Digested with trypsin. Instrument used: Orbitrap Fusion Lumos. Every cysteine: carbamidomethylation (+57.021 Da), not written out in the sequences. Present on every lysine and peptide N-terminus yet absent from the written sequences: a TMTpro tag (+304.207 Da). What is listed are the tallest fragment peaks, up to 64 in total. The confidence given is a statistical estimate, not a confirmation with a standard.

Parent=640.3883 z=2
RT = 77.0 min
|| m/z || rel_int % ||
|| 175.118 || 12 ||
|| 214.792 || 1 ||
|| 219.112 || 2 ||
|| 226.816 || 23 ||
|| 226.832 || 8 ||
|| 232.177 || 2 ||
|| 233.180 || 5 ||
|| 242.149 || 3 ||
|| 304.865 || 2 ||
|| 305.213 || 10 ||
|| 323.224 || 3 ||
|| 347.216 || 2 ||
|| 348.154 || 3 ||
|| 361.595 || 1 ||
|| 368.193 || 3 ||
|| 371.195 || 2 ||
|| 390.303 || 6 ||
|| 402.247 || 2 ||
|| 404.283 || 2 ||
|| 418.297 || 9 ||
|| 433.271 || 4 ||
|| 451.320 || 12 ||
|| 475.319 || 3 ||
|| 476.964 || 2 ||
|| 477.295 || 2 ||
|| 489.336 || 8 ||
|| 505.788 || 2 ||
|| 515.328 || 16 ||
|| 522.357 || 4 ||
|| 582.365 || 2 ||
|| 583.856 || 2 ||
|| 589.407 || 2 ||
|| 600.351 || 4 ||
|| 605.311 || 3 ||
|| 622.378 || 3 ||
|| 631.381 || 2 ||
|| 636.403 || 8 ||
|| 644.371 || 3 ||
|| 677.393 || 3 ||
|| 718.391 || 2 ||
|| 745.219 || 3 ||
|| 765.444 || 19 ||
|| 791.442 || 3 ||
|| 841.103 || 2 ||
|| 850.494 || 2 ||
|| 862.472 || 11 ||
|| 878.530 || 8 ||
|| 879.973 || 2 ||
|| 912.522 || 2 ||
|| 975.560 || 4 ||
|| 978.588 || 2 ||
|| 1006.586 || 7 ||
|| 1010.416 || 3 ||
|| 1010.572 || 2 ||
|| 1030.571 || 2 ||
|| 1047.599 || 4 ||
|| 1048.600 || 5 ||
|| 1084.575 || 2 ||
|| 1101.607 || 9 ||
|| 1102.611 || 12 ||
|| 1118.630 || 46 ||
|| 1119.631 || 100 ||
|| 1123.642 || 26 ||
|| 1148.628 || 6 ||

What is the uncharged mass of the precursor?
1278.762 Da, i.e. (m/z − 1.00728) × 2.

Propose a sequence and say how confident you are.
LAFELQVR
Match probability: 0.99

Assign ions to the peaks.
b4+ at 765.444, y4+ at 515.328, y1+ at 175.118, y7+ at 862.472, tag ion at 305.213, b1+ at 418.297, b3+ at 636.403, b2+ at 489.336, b5+ at 878.530, b6+ at 1006.586, a1+ at 390.303, y6+ at 791.442, internal-AFE at 348.154, y5+ at 644.371, y3+ at 402.247, a6+ at 978.588, prec-H2O++ at 631.381